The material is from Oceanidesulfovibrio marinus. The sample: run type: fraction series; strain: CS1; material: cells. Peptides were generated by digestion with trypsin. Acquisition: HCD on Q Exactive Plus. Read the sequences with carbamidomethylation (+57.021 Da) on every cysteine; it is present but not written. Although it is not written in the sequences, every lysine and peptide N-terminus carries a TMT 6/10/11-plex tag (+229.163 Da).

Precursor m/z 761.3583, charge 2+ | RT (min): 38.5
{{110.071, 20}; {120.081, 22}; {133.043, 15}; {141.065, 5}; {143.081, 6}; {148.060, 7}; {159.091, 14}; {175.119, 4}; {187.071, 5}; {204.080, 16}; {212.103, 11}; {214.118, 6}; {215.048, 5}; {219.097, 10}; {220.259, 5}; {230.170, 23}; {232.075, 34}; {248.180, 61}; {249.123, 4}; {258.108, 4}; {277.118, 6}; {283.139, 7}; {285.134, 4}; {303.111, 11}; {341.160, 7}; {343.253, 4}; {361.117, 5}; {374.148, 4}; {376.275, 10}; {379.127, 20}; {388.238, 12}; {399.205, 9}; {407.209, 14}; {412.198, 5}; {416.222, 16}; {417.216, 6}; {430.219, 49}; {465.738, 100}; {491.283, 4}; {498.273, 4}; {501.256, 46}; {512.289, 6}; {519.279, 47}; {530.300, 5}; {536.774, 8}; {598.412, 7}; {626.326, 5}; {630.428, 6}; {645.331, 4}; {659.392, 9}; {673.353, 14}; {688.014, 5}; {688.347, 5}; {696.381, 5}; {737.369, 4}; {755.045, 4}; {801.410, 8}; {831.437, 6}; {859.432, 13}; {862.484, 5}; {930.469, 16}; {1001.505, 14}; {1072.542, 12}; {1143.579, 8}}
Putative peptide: SAMPGWAAAACAE [high, 99%]
Chemical formula: C62[13C]4H101N16[15N]O20S2
Mass error: +4.3 ppm
Explained intensity: 33%
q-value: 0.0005
Neutral mass: 1520.702 Da
Order not fixed by the main ion series: S1-A2, P4-G5
Peak labels: 133.043 [imm C(cam)]; 148.060 [y1]; 159.091 [imm W]; 214.118 [internal AAA]; 219.097 [y2]; 230.170 [intact tag]; 303.111 [internal AAC]; 341.160 [internal PGW]; 361.117 [y3-H2O]; 374.148 [internal AAAC]; 379.127 [y3]; 388.238 [b2]; 412.198 [internal PGWA]; 491.283 [a3]; 519.279 [b3]; 673.353 [b5]; 831.437 [a6]; 859.432 [b6]; 930.469 [b7]; 1001.505 [b8]; 1072.542 [b9]; 1143.579 [b10]